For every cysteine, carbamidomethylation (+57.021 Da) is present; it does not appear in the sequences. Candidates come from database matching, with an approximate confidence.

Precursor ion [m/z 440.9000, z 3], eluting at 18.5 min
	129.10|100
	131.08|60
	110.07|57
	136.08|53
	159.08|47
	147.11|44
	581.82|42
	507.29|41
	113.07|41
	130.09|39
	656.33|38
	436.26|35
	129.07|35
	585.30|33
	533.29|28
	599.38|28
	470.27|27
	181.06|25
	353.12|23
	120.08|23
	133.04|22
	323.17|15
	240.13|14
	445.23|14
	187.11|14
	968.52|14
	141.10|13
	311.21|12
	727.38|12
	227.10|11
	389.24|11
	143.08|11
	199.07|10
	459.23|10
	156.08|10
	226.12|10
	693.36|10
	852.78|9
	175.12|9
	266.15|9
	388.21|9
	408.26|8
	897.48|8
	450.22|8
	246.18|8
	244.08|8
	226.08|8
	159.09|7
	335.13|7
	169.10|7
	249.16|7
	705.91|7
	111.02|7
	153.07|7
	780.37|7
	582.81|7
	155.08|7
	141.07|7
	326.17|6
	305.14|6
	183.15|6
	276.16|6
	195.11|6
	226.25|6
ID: GTPPAGLAADSHVK
Est. probability: 99%
Chemical formula: C57H93N17O19; Precursor mass error: -3.9 ppm; Share of listed intensity explained: 55%; Bonds covered: 10 of 13; Protein match: Endonuclease domain-containing 1 protein (ENDOD1, O94919); Location: 41-54; Observed mass: 1319.678 Da; Order not fixed by the main ion series: G1-T2, G6-L7, S11-H12
Matched peaks: y1+ at 147.11; y2+ at 246.18; y4+ at 470.27; y5+ at 585.30; y6+ at 656.33; y7+ at 727.38; y9+ at 897.48; y10+ at 968.52; y11++ at 533.29; y12++ at 581.82; y12+++ at 388.21; b2+ at 159.08; y1-H2O+ at 129.10; y1-NH3+ at 130.09; b2-H2O+ at 141.07; a2+ at 131.08; PAG internal at 226.12; PPAG internal at 323.17; PPAGL internal at 436.26; PPAGLA internal at 507.29; imm H at 110.07

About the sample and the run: Sample source (organism): Homo sapiens. Fragmentation type: HCD.